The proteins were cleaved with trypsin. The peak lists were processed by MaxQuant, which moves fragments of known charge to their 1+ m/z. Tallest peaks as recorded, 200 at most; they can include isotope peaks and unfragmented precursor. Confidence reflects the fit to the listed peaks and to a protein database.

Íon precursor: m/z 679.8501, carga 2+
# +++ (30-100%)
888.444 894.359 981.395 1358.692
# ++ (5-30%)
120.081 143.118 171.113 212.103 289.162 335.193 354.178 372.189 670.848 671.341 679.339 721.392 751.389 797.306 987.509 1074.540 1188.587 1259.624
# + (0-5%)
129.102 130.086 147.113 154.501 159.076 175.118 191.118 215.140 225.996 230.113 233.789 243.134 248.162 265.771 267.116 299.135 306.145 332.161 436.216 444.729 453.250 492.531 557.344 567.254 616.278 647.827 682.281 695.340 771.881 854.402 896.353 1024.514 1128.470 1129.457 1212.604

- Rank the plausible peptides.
  * VANSVHSTLDSTK, probability 0.99

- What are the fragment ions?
  - 147.113: y1
- 248.162: y2
- 335.193: y3
- 751.389: y7
- 888.444: y8
- 444.729: y8(2+)
- 987.509: y9
- 1074.540: y10
- 1188.587: y11
- 1259.624: y12
- 171.113: b2
- 372.189: b4
- 695.340: b7
- 1024.514: b10
- 1212.604: b12
- 129.102: y1-18
- 130.086: y1-17
- 436.216: y8-17(2+)
- 354.178: b4-18
- 453.250: b5-18
- 143.118: a2
- 670.848: p-18(2+)
- 671.341: p-17(2+)
- 1358.692: p